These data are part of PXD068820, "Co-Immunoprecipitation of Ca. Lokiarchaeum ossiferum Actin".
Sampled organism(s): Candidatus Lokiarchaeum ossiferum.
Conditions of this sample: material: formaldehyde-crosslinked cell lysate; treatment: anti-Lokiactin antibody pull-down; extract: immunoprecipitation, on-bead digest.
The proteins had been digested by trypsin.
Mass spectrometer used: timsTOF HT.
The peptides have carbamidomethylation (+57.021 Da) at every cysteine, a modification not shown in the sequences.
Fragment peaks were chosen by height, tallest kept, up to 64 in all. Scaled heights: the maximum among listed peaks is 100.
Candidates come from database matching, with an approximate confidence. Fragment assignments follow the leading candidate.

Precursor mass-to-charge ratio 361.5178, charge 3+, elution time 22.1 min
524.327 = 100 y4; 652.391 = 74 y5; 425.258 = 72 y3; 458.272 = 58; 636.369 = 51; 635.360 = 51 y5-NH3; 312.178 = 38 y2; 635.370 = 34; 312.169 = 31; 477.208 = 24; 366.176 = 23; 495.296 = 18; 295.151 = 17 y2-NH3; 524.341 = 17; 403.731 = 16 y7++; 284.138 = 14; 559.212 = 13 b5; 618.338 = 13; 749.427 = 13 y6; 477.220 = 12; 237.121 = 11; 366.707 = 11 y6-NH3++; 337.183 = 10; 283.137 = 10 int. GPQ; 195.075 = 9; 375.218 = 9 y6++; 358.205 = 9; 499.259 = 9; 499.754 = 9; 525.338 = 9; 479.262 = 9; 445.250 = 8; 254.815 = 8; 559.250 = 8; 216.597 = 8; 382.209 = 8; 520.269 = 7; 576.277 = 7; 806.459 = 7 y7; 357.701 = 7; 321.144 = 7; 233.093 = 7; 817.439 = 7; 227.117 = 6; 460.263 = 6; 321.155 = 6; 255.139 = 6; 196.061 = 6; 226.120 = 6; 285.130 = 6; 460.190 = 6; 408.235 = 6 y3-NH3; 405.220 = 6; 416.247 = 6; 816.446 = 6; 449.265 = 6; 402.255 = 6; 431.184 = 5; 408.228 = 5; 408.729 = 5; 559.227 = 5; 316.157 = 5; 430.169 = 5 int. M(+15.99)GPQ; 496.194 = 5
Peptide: EM(+15.99)GPQVIHR
Confidence in the match: very high, 99%
Molecular formula: C45H75N15O14S
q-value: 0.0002
Taxon: Candidatus Lokiarchaeum